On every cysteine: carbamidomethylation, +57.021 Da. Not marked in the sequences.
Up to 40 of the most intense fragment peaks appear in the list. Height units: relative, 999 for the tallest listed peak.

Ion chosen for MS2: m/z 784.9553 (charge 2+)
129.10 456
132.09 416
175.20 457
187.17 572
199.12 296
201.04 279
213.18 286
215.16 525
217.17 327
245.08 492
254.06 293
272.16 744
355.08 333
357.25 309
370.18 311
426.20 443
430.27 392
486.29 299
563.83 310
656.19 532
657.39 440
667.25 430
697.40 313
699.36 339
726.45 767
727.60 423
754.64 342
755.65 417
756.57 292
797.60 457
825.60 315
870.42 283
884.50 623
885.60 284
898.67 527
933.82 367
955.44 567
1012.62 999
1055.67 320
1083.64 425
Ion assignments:
y1 175.20
y6 726.45
y7 797.60
y8 884.50
y9 955.44
y10 1012.62
y11 1083.64
b2 215.16
b3 272.16
b5 486.29
b3-H2O 254.06
a2 187.17
a4 357.25
y6 isotope 727.60
y8 isotope 885.60
Ranking: {"TLGLTAGASAPELLVR": "99%"}
Calculated mass: 1567.8934 Da; Share of listed intensity explained: 46%; Bond coverage: 9 of 15; Protein: 4-hydroxy-3-methylbut-2-enyl diphosphate reductase (ispH, A0ABU5LTX5); Residues: 267-282; Observed mass: 1567.896 Da; Order taken from the database: T1-L2, L4-T5, P11-V15

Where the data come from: Species listed for the study: Rhizobium sp. Leaf68 and Sphingomonas sp. Leaf257. Peptides were produced with trypsin as the protease. The peptide ions were fragmented by HCD; the mass spectrometer was Orbitrap Fusion. Fragments were measured at unit resolution, so match them within 0.5 m/z.